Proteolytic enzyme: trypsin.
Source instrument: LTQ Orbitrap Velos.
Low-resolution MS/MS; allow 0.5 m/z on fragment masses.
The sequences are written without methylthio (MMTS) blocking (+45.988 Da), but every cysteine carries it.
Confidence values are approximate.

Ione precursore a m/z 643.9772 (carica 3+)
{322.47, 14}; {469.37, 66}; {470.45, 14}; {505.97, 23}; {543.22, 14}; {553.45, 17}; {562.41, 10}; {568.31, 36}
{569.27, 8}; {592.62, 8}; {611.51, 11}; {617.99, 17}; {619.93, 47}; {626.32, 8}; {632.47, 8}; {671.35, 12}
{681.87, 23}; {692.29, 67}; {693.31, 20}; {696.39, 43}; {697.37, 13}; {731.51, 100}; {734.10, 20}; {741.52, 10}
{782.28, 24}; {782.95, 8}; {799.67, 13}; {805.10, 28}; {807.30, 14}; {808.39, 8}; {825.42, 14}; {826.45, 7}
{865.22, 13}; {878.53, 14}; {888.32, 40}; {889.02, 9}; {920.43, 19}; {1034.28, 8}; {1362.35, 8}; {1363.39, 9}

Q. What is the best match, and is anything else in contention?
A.
1) YGDLGWDINAEQVFFR, 99%

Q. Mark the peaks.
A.
m/z 731.51: b13++
m/z 692.29: b6
m/z 469.37: y3
m/z 619.93: y10++
m/z 696.39: y5
m/z 568.31: y4
m/z 805.10: b14++
m/z 681.87: b12++
m/z 505.97: y8++
m/z 693.31: b6 13C
m/z 920.43: b8
m/z 553.45: b10++ or y9-H2O++
m/z 617.99: b11++
m/z 825.42: y6
m/z 470.45: y3 13C
m/z 878.53: b15++ or y7-H2O
m/z 807.30: b7
m/z 697.37: y5 13C
m/z 741.52: y12++
m/z 562.41: y9++
m/z 569.27: y4 13C
m/z 1034.28: b9
m/z 826.45: y6 13C

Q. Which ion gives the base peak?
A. The peak at m/z 731.51 is b13++: the first 13 residues (YGDLGWDINAEQV), charge 2+.

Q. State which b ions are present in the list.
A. b6, b7, b8, b9, b11, b12, b13 and b14.

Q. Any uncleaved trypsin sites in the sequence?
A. Count: 0.

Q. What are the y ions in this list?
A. y3, y4, y5, y6, y8, y9, y10 and y12.